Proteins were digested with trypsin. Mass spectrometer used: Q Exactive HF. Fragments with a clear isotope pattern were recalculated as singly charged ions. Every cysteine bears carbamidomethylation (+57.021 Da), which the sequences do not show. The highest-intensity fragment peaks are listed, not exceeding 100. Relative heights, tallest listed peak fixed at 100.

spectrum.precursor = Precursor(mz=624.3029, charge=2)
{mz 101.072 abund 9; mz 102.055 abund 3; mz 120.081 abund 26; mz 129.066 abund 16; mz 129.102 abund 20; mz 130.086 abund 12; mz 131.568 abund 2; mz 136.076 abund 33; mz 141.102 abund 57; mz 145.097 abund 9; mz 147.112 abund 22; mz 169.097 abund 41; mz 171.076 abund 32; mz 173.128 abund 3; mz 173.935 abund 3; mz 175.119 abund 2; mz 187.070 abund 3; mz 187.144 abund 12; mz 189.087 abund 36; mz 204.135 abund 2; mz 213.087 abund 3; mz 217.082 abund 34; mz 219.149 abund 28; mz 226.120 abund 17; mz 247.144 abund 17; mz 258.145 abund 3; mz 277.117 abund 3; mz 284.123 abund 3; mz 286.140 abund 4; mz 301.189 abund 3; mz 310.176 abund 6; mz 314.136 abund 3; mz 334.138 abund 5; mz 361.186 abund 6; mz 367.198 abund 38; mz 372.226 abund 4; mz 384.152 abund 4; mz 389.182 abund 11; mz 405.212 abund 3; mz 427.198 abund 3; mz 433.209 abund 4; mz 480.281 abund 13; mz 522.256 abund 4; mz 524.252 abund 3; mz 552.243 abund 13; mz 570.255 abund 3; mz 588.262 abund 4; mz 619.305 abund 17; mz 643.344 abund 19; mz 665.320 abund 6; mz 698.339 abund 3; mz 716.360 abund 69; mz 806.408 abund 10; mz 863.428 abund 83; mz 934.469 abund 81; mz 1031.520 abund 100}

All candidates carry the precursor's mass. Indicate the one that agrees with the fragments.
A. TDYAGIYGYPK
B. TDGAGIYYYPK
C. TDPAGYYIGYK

C: TDPAGYYIGYK.

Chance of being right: 0.99
Matched peaks: 101.072 -> AG-CO internal, 129.066 -> AG internal, 129.102 -> y_1-H2O, 130.086 -> y_1-NH3, 136.076 -> immonium Y, 141.102 -> PA-CO internal, 147.112 -> y_1, 169.097 -> PA internal, 189.087 -> a_2, 213.087 -> DP internal, 217.082 -> b_2, 226.120 -> PAG internal, 284.123 -> DPA internal, 286.140 -> a_3, 310.176 -> y_2, 314.136 -> b_3, 367.198 -> y_3, 389.182 -> PAGY internal, 480.281 -> y_4, 552.243 -> PAGYY internal, 643.344 -> y_5, 806.408 -> y_6, 863.428 -> y_7, 934.469 -> y_8, 1031.520 -> y_9